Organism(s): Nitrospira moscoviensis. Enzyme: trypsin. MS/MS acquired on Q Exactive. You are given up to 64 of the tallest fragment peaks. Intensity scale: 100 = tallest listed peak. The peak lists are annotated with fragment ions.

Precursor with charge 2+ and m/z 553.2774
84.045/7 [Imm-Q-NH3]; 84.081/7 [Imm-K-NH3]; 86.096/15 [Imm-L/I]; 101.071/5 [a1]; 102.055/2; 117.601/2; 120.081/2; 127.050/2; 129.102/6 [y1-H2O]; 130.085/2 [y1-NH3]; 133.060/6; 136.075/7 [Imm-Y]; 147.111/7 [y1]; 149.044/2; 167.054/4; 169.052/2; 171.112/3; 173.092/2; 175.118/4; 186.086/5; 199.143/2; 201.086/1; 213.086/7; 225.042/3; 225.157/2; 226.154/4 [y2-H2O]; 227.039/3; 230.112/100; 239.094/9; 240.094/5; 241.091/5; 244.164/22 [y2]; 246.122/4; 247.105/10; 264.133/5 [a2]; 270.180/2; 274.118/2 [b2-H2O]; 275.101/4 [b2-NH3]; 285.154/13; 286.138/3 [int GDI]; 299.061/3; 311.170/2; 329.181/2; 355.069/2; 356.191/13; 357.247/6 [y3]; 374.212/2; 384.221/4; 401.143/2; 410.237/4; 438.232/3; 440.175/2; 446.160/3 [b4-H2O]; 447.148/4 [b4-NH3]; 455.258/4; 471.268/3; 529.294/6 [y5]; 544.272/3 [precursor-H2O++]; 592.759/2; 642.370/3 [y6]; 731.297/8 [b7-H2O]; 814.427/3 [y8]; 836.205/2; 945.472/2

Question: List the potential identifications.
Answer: QYGDIGDLPK
Confidence: confident, 99%

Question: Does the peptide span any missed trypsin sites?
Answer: None were missed.

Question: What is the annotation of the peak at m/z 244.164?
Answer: That's y2 at m/z 244.164, in other words the last 2 residues (PK), charge 1+.